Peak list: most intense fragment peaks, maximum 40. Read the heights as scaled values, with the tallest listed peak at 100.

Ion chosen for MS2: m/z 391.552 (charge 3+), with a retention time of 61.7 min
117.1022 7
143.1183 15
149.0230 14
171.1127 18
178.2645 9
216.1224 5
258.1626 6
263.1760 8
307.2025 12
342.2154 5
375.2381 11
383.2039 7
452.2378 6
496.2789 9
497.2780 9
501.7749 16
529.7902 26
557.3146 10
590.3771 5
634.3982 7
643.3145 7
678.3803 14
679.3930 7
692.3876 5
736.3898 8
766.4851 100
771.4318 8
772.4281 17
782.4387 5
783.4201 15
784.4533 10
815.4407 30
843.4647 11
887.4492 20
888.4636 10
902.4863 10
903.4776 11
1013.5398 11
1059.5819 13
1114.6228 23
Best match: AVVDIYHSRL (very strong, 99%)
Theoretical neutral mass: 1171.6350 Da | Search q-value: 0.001 | Observed mass: 1171.634 Da | Stretches of unproven order: A1-V2, I5-Y6
Peak labels:
143.1183	a2
171.1127	b2
375.2381	y3
452.2378	y7^2
496.2789	z4
501.7749	y8^2
529.7902	c9^2
678.3803	c6
772.4281	z6
815.4407	c7
887.4492	z7
888.4636	z7+H
902.4863	c8
903.4776	y7

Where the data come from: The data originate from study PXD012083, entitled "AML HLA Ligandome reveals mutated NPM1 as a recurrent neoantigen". The sample derives from Homo sapiens. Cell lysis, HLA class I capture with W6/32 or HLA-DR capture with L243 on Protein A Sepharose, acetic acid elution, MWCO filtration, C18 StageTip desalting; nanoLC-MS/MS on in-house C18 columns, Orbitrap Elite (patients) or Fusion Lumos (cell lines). Experimental condition: clinical group: acute myeloid leukemia; extract: HLA-bound peptides (immunoprecipitation). Note that the peptides were measured with no protease digestion. Fragmentation used: EThcD.